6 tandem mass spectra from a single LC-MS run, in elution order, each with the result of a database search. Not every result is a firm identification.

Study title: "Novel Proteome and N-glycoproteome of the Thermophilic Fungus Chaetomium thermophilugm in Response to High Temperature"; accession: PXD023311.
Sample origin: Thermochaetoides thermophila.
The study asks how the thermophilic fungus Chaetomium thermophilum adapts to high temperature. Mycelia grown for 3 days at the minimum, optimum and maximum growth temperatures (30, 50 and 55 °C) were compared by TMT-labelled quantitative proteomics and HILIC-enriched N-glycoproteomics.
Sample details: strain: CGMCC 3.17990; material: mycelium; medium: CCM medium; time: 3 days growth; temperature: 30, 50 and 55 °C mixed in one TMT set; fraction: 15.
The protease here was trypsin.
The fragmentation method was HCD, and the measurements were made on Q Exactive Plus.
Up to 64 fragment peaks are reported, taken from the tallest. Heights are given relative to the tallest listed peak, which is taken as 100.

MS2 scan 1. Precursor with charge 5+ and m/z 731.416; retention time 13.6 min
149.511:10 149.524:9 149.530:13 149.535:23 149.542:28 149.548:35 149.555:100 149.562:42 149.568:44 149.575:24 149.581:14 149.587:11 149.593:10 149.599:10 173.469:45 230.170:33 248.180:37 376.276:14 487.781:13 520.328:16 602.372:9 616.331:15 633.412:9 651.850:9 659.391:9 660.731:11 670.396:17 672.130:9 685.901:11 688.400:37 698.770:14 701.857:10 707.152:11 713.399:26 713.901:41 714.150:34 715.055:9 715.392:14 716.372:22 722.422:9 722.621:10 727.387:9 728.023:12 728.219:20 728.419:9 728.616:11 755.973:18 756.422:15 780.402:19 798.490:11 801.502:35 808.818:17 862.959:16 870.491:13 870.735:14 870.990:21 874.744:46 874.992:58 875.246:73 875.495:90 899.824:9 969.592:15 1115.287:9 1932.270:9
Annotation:
y1 +K[TMT6plex]	376.276
y3 +SG	520.328
y4 +L	633.412
y6 +PA	801.502
y8 +PA	969.592
y11++ +PSK[TMT6plex]	755.973
y14+++ +PEK[TMT6plex]	698.770
b4++	487.781
b6++ +QE	616.331
b7++ +A	651.850
b8++ +E	716.372
b9++ +Q	780.402
b12+++ +PEK[TMT6plex]	715.055
whole tag	230.170
b12+++ isotope	715.392
Candidates, best first:
  [TMT6plex]-K[TMT6plex]EEEQEAEQPEK[TMT6plex]PSK[TMT6plex]PAPALSGK[TMT6plex] | probable, 90%

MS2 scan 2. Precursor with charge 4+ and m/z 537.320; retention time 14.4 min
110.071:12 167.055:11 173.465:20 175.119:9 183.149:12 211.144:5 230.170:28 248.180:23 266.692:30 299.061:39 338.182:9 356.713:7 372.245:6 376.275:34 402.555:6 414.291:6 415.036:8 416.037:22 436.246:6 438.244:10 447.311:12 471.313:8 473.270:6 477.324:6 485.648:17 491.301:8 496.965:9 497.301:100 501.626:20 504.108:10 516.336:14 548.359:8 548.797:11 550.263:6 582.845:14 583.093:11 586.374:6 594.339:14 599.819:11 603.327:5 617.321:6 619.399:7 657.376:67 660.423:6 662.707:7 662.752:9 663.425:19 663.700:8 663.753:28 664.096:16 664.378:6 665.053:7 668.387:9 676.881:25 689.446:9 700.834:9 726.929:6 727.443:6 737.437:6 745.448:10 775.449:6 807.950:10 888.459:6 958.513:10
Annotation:
y1 +R	175.119
y2++ +K[TMT6plex]	266.692
y9++	745.448
y9+++	497.301
b2 +[TMT6plex]-AA	372.245
b3 +V	471.313
b5 +AD	657.376
b12++	807.950
whole tag	230.170
Candidates, best first:
  [TMT6plex]-AAVADPSFGK[TMT6plex]PDK[TMT6plex]R | possible, 45%

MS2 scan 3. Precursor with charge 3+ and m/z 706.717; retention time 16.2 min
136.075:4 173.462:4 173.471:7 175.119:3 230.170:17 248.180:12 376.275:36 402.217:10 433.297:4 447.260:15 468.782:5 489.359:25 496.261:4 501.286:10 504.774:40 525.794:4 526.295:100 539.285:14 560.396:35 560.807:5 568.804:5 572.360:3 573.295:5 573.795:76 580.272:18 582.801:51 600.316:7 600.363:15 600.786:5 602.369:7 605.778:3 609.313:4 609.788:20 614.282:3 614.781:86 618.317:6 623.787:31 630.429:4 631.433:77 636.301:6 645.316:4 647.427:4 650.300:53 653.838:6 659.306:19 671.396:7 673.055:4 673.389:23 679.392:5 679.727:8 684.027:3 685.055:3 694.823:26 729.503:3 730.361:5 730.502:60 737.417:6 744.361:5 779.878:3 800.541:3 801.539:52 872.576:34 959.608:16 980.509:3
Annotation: none made
Candidates, best first: no confident match

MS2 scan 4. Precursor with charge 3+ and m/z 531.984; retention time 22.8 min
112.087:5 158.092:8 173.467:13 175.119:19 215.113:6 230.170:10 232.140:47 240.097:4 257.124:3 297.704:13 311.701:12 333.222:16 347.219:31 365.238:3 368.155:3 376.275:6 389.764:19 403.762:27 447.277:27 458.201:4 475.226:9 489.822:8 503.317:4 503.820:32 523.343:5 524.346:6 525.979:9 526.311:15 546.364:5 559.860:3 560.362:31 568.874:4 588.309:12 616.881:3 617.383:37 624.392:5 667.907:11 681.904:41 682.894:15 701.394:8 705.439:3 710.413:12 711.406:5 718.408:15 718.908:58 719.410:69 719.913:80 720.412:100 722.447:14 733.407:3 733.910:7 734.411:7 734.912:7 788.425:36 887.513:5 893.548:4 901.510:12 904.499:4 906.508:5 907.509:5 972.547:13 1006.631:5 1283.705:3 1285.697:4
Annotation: none made
Candidates, best first: unassigned

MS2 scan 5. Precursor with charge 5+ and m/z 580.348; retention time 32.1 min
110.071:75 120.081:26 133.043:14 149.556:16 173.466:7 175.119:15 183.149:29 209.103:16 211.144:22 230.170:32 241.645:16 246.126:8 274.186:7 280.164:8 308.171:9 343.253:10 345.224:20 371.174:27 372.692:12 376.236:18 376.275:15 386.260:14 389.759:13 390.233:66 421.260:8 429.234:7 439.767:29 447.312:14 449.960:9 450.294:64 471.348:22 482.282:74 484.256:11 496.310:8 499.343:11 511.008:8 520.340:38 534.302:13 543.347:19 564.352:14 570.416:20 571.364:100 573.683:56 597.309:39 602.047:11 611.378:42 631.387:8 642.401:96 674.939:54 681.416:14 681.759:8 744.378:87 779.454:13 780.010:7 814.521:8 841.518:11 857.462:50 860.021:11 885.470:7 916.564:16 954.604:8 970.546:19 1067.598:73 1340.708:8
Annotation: none made
Candidates, best first: unidentified

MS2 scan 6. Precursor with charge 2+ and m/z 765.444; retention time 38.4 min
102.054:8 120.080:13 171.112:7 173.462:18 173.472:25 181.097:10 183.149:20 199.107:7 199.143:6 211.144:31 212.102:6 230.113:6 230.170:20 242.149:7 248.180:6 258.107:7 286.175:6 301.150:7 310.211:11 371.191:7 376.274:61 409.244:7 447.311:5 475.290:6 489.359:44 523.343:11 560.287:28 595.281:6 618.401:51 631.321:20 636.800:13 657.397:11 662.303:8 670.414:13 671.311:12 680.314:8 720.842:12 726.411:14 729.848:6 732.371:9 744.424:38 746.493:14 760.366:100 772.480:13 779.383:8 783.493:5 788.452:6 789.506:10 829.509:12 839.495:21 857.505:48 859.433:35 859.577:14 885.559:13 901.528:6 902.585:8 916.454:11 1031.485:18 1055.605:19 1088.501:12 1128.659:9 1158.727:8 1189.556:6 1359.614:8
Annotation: none made
Candidates, best first: unidentified